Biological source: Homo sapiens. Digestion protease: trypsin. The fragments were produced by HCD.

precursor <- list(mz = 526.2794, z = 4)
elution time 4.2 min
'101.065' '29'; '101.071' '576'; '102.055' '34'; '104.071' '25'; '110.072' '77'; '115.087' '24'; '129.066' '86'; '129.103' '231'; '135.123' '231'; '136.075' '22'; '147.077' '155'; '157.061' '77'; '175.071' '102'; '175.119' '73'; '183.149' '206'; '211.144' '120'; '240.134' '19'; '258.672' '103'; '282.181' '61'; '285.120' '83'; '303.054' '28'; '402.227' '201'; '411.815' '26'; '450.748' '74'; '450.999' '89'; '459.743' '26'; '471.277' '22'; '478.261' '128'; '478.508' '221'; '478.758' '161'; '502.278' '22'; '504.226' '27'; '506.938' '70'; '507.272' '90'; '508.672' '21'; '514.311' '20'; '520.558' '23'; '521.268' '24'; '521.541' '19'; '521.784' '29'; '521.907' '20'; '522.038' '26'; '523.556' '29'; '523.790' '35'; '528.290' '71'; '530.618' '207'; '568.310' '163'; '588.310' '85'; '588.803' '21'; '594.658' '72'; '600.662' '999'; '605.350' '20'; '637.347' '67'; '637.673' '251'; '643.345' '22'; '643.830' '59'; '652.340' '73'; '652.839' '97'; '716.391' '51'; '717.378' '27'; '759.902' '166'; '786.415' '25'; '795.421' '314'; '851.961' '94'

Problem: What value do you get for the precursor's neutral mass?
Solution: In daltons, 2101.088, from (m/z − 1.00728) × 4.

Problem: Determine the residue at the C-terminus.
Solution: Arginine, R.

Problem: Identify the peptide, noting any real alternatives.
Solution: SSQPLASKQEKDGTEKRGR
ID confidence: confident

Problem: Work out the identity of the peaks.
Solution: y16+++ 600.662 | Imm-Q 101.071 | y14++ 795.421 | y14+++ 530.618 | int. PL-CO 183.149 | y7++ 402.227 | y13++ 759.902 | y15+++ 568.310 | a2 147.077 | int. PL 211.144 | y4++ 258.672 | b2 175.071 | y11++ 13C 652.839 | y15++ 851.961 | y13+++ 13C 507.272 | y16++++ 13C 450.999 | y10++ 588.310 | b3-H2O 285.120 | b2-H2O 157.061 | y16++++ 450.748 | y1 175.119 | y11++ 652.340 | y13+++ 506.938 | int. PLA 282.181 | y11-NH3++ 643.830 | y12++ 716.391 | y9++ 523.790 | Imm-E 102.055 | prec-H2O++++ 521.784 | y8++ 459.743 | prec-H2O++++ 13C 522.038 | y7-NH3 786.415